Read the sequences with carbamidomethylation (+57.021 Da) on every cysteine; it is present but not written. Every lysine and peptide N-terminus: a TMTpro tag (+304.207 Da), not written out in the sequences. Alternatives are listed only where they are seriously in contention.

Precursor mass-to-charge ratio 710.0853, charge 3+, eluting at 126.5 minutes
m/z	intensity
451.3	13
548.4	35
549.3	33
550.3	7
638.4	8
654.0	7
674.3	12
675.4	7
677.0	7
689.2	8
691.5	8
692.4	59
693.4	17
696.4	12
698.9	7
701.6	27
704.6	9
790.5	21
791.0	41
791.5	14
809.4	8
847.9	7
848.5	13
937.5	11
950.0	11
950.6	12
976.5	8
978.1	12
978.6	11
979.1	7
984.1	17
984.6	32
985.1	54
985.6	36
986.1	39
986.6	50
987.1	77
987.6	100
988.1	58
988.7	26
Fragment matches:
548.4  y2
790.5  y10++
848.5  y11++
451.3  y1
696.4  b3
937.5  b5
809.4  b4
Interpretation: EDFLQLFNLRPK
Confidence: secure
Lower-ranked matches: nothing close
Modified residues: only the fixed ones
Formula: C87[13C]14H160N20[15N]4O25
Mass error: +0.1 ppm
Matched intensity: 12%
Cleavages seen: 7 of 11

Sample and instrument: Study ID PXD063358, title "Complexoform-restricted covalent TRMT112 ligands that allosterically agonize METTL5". Species of origin: Homo sapiens. Chemical proteomic (activity-based protein profiling) study of bicyclopyrrolidine acrylamide stereoprobes to find proteins they engage stereoselectively in human cancer cells, leading to a TRMT112 ligand that acts only in the METTL5 complex. These runs are fractions of one TMT multiplex from protein-directed ABPP in Ramos cells pretreated with non-alkyne competitors or DMSO and then with stereomatched alkyne probes. Experimental condition: strain: Ramos; material: cells; extract: streptavidin enrichment of probe-labelled proteins (protein-directed ABPP); method: TMT multiplex, MS3, Orbitrap; multiplexed conditions: DMSO or competitors FWG-1A, FWG-1B, FWG-2A, FWG-2B (50 µM, 3 h) followed by alkyne probes FWG-3A, FWG-3B, FWG-4A, FWG-4B (10 µM, 1 h); fraction: 01. Digestion: trypsin. Fragmentation by CID. Fragment masses are of low resolution, good to about 0.5 m/z.